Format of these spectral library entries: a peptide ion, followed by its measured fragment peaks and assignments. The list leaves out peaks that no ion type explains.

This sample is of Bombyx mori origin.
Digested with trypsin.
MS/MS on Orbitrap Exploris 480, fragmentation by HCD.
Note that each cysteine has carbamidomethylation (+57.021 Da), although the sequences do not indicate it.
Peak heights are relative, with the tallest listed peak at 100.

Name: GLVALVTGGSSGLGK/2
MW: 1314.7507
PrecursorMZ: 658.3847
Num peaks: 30
143.118 39 a2+
147.113 18 y1+
157.134 17 internal AL-CO
171.113 45 b2+
173.129 5 internal VT-CO
185.129 15 internal AL
185.165 11 internal LV-CO
186.124 6 y2-H2O+
201.124 10 internal VT
204.135 23 y2+
213.160 7 internal LV
228.135 8 internal GLG
270.182 71 b3+
284.198 16 internal LVA
313.225 11 a4+
317.220 8 y3+
341.219 56 b4+
374.244 15 y4+
426.309 18 a5+
454.303 21 b5+
461.273 17 y5+
548.305 9 y6+
605.328 17 y7+
662.348 51 y8+
745.386 7 y9-H2O+
763.397 100 y9+
844.458 9 y10-H2O+
862.466 74 y10+
975.549 34 y11+
1046.588 31 y12+
Confidence in the match: almost certain

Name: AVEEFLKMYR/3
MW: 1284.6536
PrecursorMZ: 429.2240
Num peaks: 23
136.076 11 Y immonium
143.118 100 a2+
158.093 5 y1-NH3+
171.113 17 b2+
175.119 30 y1+
299.163 5 y4++
321.157 4 y2-NH3+
338.184 11 y2+
355.704 7 y5++
358.162 5 internal VEE
388.150 9 internal EEF-H2O
406.163 7 internal EEF
469.223 37 y3+
484.758 11 y7-H2O++
493.762 9 y7++
549.276 27 y8-H2O++
558.282 18 y8++
580.294 4 y4-NH3+
597.319 66 y4+
607.817 5 y9++
710.403 37 y5+
857.472 31 y6+
986.516 12 y7+
Confidence in the match: almost certain